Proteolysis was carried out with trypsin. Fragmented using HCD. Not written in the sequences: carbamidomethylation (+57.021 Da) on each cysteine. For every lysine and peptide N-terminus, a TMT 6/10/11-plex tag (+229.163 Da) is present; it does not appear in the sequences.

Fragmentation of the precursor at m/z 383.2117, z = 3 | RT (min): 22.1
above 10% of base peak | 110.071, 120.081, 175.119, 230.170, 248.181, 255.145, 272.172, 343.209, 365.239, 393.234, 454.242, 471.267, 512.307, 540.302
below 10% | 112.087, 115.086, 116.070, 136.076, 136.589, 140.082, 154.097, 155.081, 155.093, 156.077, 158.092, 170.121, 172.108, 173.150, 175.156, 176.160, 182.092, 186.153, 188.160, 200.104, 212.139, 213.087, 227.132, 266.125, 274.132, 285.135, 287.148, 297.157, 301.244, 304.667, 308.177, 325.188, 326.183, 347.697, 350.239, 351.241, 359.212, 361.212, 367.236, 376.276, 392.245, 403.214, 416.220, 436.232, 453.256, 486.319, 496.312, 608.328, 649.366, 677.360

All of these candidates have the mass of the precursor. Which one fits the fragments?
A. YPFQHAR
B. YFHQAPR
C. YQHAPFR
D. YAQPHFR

YFHQAPR, candidate B.

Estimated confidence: 99%
Peak annotations: imm H = 110.071; imm R-NH3 = 112.087; imm F = 120.081; imm Y = 136.076; y_2²⁺ = 136.589; y_1-NH3 = 158.092; y_3²⁺ = 172.108; y_1 = 175.119; int QA = 200.104; cleaved tag = 230.170; y_2-NH3 = 255.145; int HQ = 266.125; y_2 = 272.172; int FH = 285.135; int QAP = 297.157; y_5²⁺ = 304.667; y_3-NH3 = 326.183; y_3 = 343.209; a_1 = 365.239; b_1 = 393.234; b_4²⁺ = 403.214; y_4-H2O = 453.256; y_4-NH3 = 454.242; y_4 = 471.267; a_2 = 512.307; b_2 = 540.302; y_5 = 608.328; a_3 = 649.366; b_3 = 677.360